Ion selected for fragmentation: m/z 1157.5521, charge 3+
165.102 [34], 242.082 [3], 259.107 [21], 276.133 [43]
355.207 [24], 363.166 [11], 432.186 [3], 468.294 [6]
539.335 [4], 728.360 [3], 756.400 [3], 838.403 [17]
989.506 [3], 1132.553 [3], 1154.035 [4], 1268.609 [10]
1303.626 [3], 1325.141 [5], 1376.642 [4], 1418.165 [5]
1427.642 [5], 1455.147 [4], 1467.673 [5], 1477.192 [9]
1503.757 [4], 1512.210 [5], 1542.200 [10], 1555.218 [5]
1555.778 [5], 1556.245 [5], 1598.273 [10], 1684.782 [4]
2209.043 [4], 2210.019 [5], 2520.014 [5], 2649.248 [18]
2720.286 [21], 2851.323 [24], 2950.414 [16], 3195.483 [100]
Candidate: FQSSAVM[Oxidation]ALQEACE[Dehydrated]AYLVGLFEDTNLCAIHAK
Chance of being right: 15%
Could also be: FQSSAVM[Oxidation]ALQE[Dehydrated]ACEAYLVGLFEDTNLCAIHAK (prob. 15%); FQSS[Dehydrated]AVM[Oxidation]ALQEACEAYLVGLFEDTNLCAIHAK (prob. 5%)
Precursor neutral mass: 3469.634 Da
Marked peaks for the leading candidate:
y30 3195.483
b2 276.133
y26 2851.323
y3 355.207
b2-NH3 259.107
y27 2950.414
b3 363.166
y30(2+) 1598.273
y4 468.294
y5 539.335
b4-H2O 432.186
y18(2+) 989.506

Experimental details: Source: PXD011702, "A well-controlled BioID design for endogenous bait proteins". The specimen is from Homo sapiens. Sample conditions: strain: HCT116; material: cells; treatment: doxorubicin and biotin; dose: doxorubicin 1 µM; biotin 50 µM; time: 24 h; medium: McCoy's 5A with dialyzed FBS; extract: streptavidin enrichment of biotinylated proteins. Proteins were cut into peptides with trypsin. Instrument of acquisition: Q Exactive. The software merged each recognised isotope cluster into one peak at charge 1.